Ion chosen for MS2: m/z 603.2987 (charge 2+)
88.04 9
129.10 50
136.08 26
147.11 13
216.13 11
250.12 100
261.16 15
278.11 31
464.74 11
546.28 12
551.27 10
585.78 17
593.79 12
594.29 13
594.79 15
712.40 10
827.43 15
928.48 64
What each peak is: y1 +K at 147.11; y2 +N at 261.16; y6 at 712.40; y7 +D at 827.43; y8 +T at 928.48; y8++ at 464.74; y9++ +Y at 546.28; b2 +NY at 278.11; y1-H2O at 129.10; a2 at 250.12; prec-H2O++ at 594.29; prec-NH3++ at 594.79; imm D at 88.04; imm Y at 136.08
ID: NYTDSHKVNK, 99%
Mods: none; Formula: C51H80N16O18; Calculated mass: 1204.5836 Da; Cleavages seen: 6 of 9; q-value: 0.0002; Protein match: Rieske domain-containing protein (A0A7M7H9V1); Location: 255-264; Neutral mass: 1204.583 Da

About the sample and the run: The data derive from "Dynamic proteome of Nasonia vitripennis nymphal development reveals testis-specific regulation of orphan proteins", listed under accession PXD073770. The sample was sourced from Nasonia vitripennis. The proteins were cleaved with trypsin. Spectrometer: Q Exactive HF.